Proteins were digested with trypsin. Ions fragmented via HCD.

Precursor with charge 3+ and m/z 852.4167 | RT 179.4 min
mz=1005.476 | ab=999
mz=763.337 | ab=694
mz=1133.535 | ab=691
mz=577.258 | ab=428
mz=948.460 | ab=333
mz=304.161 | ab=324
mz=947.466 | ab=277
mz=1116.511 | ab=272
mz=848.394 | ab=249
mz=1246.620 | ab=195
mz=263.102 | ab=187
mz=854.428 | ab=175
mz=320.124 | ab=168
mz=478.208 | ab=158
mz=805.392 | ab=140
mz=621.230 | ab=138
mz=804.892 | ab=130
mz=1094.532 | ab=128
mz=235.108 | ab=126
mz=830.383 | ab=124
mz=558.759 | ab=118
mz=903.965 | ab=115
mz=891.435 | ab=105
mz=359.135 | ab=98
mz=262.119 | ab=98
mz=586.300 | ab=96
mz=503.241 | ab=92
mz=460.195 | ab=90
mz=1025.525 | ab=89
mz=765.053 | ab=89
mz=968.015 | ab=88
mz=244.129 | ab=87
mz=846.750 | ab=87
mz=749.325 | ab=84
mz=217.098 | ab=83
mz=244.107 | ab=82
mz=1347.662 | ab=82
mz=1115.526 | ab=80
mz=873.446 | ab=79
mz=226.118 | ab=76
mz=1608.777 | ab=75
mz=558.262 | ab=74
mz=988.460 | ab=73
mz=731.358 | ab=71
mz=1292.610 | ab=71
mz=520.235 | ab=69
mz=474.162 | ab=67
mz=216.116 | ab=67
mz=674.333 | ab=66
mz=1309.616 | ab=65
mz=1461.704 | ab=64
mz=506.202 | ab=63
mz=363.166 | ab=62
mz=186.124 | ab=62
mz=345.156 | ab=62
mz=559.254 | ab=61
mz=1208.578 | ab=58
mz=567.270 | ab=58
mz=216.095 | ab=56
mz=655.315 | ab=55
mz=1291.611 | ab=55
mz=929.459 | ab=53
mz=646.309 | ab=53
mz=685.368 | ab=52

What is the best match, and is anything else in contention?
FDGWDKVVFNTLQGGKWGSEER
Reliability: 0.99

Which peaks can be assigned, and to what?
186.124  int(GK)
235.108  a2
244.107  int(GW)
244.129  int(DK)
262.119  int(FN)
263.102  b2
304.161  y2
320.124  b3
345.156  int(FNT-H2O)
359.135  int(DGW)
363.166  int(FNT)
474.162  int(DGWD)
478.208  a4
503.241  y9++
506.202  b4
520.235  y4
558.262  y10-H2O++
558.759  y10-NH3++
559.254  y5-H2O
567.270  y10++
577.258  y5
621.230  b5
646.309  b11-H2O++
655.315  b11++
674.333  y12++
731.358  y13++
749.325  b6
763.337  y6
765.053  y20+++
804.892  y14++
805.392  y14++ isotope
830.383  b7-H2O
846.750  parent-NH3+++
848.394  b7
854.428  y15++
891.435  y7
903.965  y16++
929.459  b8-H2O
947.466  b8
948.460  y8
968.015  y17++
988.460  y9-NH3
1005.476  y9
1025.525  y18++
1094.532  b9
1115.526  y10-H2O
1116.511  y10-NH3
1133.535  y10
1208.578  b10
1246.620  y11
1291.611  b11-H2O
1292.610  b11-H2O isotope
1309.616  b11
1347.662  y12
1461.704  y13
1608.777  y14